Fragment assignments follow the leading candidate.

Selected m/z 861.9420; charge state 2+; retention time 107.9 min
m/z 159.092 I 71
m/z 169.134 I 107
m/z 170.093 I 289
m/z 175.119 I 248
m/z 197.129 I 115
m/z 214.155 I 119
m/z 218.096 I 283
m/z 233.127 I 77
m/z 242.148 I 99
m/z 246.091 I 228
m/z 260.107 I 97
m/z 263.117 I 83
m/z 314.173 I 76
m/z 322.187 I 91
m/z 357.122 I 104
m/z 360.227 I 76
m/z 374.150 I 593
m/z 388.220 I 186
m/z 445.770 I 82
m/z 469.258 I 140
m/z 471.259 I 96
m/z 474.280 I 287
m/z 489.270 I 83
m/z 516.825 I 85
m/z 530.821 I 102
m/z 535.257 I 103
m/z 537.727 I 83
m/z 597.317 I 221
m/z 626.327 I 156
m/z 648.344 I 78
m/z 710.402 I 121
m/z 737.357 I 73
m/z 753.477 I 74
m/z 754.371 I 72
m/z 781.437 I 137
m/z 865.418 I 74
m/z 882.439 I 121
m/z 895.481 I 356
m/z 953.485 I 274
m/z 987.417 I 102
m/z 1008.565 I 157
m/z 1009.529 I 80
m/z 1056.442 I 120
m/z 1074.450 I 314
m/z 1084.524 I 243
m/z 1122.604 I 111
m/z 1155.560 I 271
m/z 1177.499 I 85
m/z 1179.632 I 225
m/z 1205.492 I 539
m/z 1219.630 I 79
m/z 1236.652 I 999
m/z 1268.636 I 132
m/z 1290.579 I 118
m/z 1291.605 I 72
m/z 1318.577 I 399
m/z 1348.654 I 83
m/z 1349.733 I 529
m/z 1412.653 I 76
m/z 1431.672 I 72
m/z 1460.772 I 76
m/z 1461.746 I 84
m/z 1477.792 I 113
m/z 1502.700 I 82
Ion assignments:
175.119  y1
322.187  y2
469.258  y3
597.317  y4
710.402  y5
781.437  y6
895.481  y7
1008.565  y8
1122.604  y9
1179.632  y10
1236.652  y11
1349.733  y12
1477.792  y13
246.091  b2
374.150  b3
1219.630  y11-NH3
1460.772  y13-NH3
357.122  b3-NH3
218.096  a2
260.107  internal MQ
Matches: {"NMQLGGNINAIQFFR": "very strong, 99%"}
Mods: none
Mass error: +1.3 ppm
Matched intensity: 45%
Backbone bonds with an ion: 13 of 14
Species: Bombyx mori
Observed mass: 1721.869 Da

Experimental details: The sample material stems from Bombyx mori. Sample conditions: material: whole animal; time: egg, freshly laid (white); stage: egg. Digest: trypsin. Spectra were recorded on Orbitrap Exploris 480 using HCD fragmentation.